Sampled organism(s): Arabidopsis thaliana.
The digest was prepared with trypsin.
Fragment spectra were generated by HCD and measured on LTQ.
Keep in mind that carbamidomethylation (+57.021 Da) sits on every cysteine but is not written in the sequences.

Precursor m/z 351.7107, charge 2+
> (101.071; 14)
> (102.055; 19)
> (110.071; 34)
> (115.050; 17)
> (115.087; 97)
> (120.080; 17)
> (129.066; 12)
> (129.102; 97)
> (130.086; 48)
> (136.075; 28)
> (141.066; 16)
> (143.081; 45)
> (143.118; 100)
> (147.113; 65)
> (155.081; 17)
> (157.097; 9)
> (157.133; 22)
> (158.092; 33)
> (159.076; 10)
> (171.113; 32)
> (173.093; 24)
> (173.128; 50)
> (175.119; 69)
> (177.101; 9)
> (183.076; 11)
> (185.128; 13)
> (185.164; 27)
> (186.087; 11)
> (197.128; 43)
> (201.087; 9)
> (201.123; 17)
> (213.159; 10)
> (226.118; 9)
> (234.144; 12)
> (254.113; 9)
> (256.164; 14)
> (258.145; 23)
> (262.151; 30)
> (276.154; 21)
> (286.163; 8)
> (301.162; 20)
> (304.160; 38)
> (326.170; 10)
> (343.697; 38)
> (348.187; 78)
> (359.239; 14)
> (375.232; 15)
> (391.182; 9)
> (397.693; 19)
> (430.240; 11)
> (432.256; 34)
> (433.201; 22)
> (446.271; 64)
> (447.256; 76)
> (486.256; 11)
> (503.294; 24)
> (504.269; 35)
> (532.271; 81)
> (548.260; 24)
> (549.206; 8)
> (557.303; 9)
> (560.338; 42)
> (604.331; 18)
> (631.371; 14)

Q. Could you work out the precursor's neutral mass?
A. Taking the proton mass 1.00728 off the m/z and then multiplying by 2 gives 701.407 Da.

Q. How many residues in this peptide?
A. It contains 8 residues.

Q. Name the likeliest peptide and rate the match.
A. AAIVGGSK
Confidence: very strong

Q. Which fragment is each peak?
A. y1-H2O (129.102), a2 (115.087), y4 (348.187), y5 (447.256), y1 (147.113), y1-NH3 (130.086), b2 (143.081), y6 (560.338), b3 (256.164), y7 (631.371), y2 (234.144)

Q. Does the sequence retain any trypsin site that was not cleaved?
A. No.

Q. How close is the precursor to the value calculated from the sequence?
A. Compared with the calculated m/z (351.7109), the error amounts to -0.5 ppm.

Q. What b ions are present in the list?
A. b2 and b3.

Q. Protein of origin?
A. Phosphoglycerate kinase 1, chloroplastic (PGK1, Q9LD57), residues 270 to 277 (other genes whose proteins hold it: 4).